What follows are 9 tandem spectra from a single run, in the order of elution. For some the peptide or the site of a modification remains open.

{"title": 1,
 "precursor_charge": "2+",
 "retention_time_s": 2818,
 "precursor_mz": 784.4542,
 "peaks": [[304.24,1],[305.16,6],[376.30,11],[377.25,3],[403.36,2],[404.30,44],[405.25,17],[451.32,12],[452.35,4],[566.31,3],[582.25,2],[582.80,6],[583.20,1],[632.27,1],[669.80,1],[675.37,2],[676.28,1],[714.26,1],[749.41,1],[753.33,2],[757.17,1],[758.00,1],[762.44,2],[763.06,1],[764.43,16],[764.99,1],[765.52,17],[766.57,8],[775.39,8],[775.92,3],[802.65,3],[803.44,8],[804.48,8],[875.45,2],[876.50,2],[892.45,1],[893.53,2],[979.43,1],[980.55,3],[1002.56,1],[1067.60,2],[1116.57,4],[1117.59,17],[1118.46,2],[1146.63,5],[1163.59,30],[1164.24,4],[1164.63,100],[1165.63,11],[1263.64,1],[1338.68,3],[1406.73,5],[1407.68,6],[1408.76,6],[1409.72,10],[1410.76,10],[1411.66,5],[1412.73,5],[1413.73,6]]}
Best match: (tmtpro)-VPSSQPTDK(tmtpro) at M+1 (90%); alternatively (tmtpro)-VPSSQ(deam)PTDK(tmtpro) (5%)
Either deamidation, or the instrument picked a heavier isotope.
PTMs: a TMTpro tag on the N-terminus and a TMTpro tag on K9 | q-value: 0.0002 | Neutral mass: 1566.894 Da (M+1 peak)
Annotated peaks (first sequence):
376.30  a1
404.30  b1
405.25  b1 M+1
451.32  y1
452.35  y1 M+1
566.31  y2
582.80  y8++
675.37  b4
764.43  y4
803.44  b5
1116.57  b8
1146.63  y8-NH3
1163.59  y8

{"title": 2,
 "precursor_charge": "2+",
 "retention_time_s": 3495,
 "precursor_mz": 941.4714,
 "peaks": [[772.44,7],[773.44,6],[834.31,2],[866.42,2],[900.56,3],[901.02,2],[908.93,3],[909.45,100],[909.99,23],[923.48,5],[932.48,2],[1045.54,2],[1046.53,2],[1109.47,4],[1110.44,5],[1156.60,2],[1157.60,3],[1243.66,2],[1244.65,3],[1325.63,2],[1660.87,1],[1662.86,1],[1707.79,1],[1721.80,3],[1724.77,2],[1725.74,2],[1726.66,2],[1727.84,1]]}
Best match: (tmtpro)-GM(ox)ESPTADIANIGER at M+1 (80%)
Neutral mass: 1880.928 Da (M+1 peak)
Annotated peaks:
772.44  y7
923.48  b6
1109.47  b8

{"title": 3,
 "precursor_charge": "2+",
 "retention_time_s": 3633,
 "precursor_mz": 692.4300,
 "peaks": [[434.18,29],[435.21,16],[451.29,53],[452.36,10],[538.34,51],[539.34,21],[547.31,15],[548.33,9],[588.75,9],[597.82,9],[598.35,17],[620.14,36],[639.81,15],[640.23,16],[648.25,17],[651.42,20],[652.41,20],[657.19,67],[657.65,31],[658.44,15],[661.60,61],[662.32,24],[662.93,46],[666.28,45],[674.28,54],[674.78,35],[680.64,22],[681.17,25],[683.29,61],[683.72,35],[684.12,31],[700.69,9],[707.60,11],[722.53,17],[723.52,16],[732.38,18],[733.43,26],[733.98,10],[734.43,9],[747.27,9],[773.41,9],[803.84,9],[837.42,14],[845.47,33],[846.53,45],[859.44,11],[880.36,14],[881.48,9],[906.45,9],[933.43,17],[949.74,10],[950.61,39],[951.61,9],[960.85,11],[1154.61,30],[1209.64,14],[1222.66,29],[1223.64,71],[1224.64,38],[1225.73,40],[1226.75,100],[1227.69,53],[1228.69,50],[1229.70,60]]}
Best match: (tmtpro)-ELNAISK(tmtpro) at M+1 (95%)
PTMs: a TMTpro tag on the N-terminus and a TMTpro tag on K7 | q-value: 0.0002 | Neutral mass: 1382.845 Da (M+1 peak)
Annotated peaks:
434.18  b1
451.29  y1
452.36  y1 M+1
538.34  y2
539.34  y2 M+1
547.31  b2
651.42  y3
683.29  precursor-H2O++
722.53  y4
732.38  b4
845.47  b5

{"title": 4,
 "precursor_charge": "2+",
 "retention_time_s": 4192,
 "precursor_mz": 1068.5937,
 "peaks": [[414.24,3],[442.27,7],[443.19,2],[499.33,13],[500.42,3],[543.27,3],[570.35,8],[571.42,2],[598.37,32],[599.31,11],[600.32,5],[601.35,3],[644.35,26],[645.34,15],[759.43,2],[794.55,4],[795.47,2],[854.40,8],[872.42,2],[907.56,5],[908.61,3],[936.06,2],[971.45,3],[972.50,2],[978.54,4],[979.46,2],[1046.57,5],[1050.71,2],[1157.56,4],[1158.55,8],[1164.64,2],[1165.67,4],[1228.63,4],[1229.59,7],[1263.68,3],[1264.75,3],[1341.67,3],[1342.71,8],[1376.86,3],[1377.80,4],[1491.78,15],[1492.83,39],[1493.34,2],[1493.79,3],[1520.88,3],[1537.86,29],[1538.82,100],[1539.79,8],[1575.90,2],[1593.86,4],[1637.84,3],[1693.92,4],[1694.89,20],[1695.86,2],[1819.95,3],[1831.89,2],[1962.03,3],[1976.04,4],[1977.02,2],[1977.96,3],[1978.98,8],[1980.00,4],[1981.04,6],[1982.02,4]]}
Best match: (tmtpro)-HGVPVLAGEVIDTPEAAR at M+1 (99%)
PTMs: a TMTpro tag on the N-terminus | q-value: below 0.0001 | Neutral mass: 2135.173 Da (M+1 peak)
Annotated peaks:
414.24  a1
442.27  b1
443.19  b1 M+1
499.33  b2
500.42  b2 M+1
543.27  y5
570.35  a3
598.37  b3
599.31  b3 M+1
644.35  y6
645.34  y6 M+1
759.43  y7
794.55  b5
795.47  b5 M+1
854.40  y8-H2O
872.42  y8
907.56  b6
908.61  b6 M+1
971.45  y9
972.50  y9 M+1
978.54  b7
979.46  b7 M+1
1157.56  y11
1164.64  b9
1228.63  y12
1263.68  b10
1341.67  y13
1376.86  b11
1491.78  b12
1520.88  y15-NH3
1537.86  y15
1575.90  b13-NH3
1693.92  y17

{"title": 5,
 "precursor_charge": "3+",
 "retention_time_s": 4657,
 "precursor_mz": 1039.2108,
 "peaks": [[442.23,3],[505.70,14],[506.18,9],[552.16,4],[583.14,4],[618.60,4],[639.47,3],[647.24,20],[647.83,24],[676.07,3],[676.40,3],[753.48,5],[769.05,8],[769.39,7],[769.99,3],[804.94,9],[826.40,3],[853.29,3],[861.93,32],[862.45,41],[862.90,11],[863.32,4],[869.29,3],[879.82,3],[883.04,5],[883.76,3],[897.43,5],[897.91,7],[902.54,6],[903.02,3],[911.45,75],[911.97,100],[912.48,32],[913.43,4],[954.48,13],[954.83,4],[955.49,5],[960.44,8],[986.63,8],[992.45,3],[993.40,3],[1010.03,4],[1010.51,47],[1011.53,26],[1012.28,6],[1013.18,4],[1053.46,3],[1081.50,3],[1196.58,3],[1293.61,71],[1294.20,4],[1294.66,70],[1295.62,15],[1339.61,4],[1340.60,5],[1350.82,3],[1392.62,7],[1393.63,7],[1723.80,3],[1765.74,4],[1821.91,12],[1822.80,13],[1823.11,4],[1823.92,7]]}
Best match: (tmtpro)-AVHTLGAPLADGEADVPWPC(cam)NSTK(tmtpro) at M+1 (99%)
PTMs: a TMTpro tag on the N-terminus, carbamidomethylation on C20 and a TMTpro tag on K24 | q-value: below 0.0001 | Neutral mass: 3114.611 Da (M+1 peak)
Annotated peaks:
442.23  b6++
505.70  y6++
552.16  y2
639.47  y3
647.83  y8++
676.07  b11++
753.48  y4
769.05  b13++
804.94  b14++
826.40  b5
862.45  b15++
883.04  y13++
902.54  b16-H2O++
911.97  b16++
954.48  b7
960.44  b17++
992.45  y6-H2O
993.40  y6-NH3
1010.51  y6
1011.53  y6 M+1
1196.58  y7
1293.61  y8
1350.82  b11
1392.62  y9
1393.63  y9 M+1
1821.91  b16
1822.80  b16 M+1

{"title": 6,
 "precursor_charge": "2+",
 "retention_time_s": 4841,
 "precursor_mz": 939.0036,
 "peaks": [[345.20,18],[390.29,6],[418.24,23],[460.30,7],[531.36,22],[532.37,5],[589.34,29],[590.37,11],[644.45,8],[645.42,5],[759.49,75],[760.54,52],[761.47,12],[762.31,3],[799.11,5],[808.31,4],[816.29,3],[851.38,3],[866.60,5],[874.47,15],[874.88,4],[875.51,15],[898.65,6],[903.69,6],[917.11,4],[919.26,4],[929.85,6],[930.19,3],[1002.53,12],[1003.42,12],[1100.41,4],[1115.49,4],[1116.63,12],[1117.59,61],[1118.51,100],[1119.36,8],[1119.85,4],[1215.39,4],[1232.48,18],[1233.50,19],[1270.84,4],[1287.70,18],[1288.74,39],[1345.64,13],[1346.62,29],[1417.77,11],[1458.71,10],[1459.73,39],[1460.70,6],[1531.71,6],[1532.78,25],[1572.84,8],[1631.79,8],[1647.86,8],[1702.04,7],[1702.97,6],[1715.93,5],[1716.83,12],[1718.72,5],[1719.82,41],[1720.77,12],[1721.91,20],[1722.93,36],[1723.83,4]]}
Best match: (tmtpro)-LLLDGGELGDEDVAR at M+1 (99%)
PTMs: a TMTpro tag on the N-terminus | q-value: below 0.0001 | Neutral mass: 1875.993 Da (M+1 peak)
Annotated peaks:
345.20  y3
390.29  a1
418.24  b1
460.30  y4
531.36  b2
532.37  b2 M+1
589.34  y5
590.37  y5 M+1
644.45  b3
645.42  b3 M+1
759.49  b4
874.47  y8
1002.53  b7
1003.42  y9
1100.41  y11-NH3
1117.59  y11
1232.48  y12
1287.70  b10
1345.64  y13
1458.71  y14
1531.71  b12
1702.04  b14
1702.97  b14 M+1

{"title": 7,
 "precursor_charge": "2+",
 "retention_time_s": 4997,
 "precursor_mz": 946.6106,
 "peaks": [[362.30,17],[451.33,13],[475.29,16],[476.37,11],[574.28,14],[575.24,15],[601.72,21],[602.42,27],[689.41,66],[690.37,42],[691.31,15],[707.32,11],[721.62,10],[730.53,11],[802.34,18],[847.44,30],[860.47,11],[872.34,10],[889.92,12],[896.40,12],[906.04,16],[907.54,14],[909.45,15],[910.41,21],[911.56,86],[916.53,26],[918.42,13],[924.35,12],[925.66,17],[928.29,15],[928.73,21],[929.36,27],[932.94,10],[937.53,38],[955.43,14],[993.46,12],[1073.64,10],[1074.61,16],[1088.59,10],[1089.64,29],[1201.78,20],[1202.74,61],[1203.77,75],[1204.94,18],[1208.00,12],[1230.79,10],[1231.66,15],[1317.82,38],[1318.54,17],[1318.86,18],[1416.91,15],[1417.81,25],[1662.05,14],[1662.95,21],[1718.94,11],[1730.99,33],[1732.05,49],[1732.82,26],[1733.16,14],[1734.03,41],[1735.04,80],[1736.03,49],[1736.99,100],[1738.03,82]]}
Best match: (tmtpro)-GLVDLSAIRPLK(tmtpro) at M+2 (80%)
Neutral mass: 1891.207 Da (M+2 peak)
Annotated peaks:
362.30  b1
451.33  y1
475.29  b2
574.28  b3
601.72  y8++
689.41  b4
802.34  b5
937.53  precursor-NH3++
1073.64  b8
1088.59  y7
1201.78  y8

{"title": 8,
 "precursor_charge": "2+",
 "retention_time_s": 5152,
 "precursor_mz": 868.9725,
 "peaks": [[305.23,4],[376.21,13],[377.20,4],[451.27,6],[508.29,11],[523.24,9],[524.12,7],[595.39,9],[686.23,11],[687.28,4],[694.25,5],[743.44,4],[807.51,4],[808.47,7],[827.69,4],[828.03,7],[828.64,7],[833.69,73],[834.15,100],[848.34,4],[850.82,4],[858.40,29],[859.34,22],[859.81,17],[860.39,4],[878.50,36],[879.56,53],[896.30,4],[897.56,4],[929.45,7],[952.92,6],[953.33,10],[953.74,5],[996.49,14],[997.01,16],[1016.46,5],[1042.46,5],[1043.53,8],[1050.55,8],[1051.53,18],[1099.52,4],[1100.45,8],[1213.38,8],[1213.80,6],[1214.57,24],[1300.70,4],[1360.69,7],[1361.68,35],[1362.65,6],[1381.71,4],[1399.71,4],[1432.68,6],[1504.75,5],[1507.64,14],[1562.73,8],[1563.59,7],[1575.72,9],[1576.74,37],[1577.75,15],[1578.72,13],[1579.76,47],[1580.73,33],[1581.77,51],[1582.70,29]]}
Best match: (tmtpro)-AFYGDALGLSVYR at M+1 (99%)
PTMs: a TMTpro tag on the N-terminus | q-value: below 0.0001 | Neutral mass: 1735.930 Da (M+1 peak)
Annotated peaks:
376.21  b1
377.20  b1 M+1
523.24  b2
686.23  b3
687.28  b3 M+1
694.25  y6
743.44  b4
807.51  y7
858.40  b5
878.50  y8
929.45  b6
1042.46  b7
1050.55  y10
1099.52  b8
1213.38  y11
1360.69  y12

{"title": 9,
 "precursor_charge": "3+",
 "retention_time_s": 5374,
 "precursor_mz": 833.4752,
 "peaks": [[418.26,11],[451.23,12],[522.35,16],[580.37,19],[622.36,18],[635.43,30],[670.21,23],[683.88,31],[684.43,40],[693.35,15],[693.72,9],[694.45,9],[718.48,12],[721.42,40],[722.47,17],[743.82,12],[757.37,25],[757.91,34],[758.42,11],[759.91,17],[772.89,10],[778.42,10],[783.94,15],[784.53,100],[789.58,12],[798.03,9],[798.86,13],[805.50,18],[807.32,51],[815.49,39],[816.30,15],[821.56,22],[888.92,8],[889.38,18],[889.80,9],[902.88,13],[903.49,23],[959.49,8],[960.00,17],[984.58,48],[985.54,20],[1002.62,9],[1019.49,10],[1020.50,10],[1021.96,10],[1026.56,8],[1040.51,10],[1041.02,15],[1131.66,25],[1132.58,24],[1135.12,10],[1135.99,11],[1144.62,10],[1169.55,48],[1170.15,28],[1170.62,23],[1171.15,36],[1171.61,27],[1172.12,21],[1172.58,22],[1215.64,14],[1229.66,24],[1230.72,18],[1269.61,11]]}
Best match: (tmtpro)-IGFVPNSPIHFYQLK(tmtpro)E at M+1 (95%)
PTMs: a TMTpro tag on the N-terminus and a TMTpro tag on K15 | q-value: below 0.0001 | Neutral mass: 2497.404 Da (M+1 peak)
Annotated peaks:
418.26  b1
580.37  y2
622.36  b3
683.88  b10++
721.42  b4
722.47  b4 M+1
757.91  b11++
784.53  b15+++
821.56  y4
888.92  y12++
903.49  b13++
960.00  b14++
984.58  y5
985.54  y5 M+1
1040.51  y15++
1131.66  y6
1229.66  b9
1230.72  b9 M+1

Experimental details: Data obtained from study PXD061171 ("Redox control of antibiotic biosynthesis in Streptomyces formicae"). The origin of the sample is Streptomyces formicae. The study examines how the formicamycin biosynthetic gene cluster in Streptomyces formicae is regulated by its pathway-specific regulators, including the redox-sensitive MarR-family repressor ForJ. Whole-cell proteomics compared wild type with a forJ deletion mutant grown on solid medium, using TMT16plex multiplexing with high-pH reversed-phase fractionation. Recorded for this sample: material: whole-cell biomass; medium: SFM agar; time: 5 days growth. Digestion of the proteins employed trypsin. Instrument and fragmentation method: Orbitrap Eclipse, CID. Fragment m/z values are accurate only to about 0.5.